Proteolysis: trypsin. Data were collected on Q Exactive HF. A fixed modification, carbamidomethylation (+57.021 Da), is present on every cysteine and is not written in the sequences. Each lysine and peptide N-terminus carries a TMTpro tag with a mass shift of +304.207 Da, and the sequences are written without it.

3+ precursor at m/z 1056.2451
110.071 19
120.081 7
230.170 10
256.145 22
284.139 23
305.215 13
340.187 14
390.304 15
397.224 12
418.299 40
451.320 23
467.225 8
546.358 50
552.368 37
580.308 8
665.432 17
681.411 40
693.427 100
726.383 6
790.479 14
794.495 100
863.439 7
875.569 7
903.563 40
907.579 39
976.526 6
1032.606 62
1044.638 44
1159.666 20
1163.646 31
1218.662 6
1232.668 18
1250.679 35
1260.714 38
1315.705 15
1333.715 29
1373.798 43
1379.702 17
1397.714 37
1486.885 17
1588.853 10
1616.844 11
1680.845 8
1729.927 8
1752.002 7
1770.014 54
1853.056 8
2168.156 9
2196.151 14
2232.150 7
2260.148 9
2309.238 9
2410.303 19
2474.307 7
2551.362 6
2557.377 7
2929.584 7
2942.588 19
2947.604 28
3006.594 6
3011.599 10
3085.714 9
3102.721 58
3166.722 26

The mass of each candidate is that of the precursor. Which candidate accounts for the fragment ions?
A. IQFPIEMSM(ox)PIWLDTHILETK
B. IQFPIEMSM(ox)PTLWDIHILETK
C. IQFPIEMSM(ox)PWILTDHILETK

Answer: C (IQFPIEMSM(ox)PWILTDHILETK). Matches (b and y ions) = 20 for A, 18 for B and 23 for C.

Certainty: 0.99
Assigned peaks: 110.071 is H immonium, 120.081 is F immonium, 256.145 is int PW-CO, 284.139 is int PW, 305.215 is cleaved tag, 340.187 is int PIE, 390.304 is a1, 397.224 is int PWI, 418.299 is b1, 451.320 is y1, 467.225 is int LTDH, 546.358 is b2, 552.368 is y2, 665.432 is a3, 681.411 is y3, 693.427 is b3, 726.383 is int PWILTD, 790.479 is b4, 794.495 is y4, 875.569 is a5, 903.563 is b5, 907.579 is y5, 1032.606 is b6, 1044.638 is y6, 1159.666 is y7, 1163.646 is b7, 1232.668 is b8-H2O, 1250.679 is b8, 1260.714 is y8, 1333.715 is b9-CH4SO, 1373.798 is y9, 1379.702 is b9-H2O, 1397.714 is b9, 1486.885 is y10, 1616.844 is b11-CH4SO, 1680.845 is b11, 1729.927 is b12-CH4SO, 1752.002 is y12-H2O, 1770.014 is y12, 1853.056 is y13-CH4SO, 2196.151 is b16-CH4SO, 2232.150 is a16, 2260.148 is b16, 2309.238 is b17-CH4SO, 2410.303 is y18-CH4SO, 2474.307 is y18, 2551.362 is b19-CH4SO, 2557.377 is y19-CH4SO, 3166.722 is p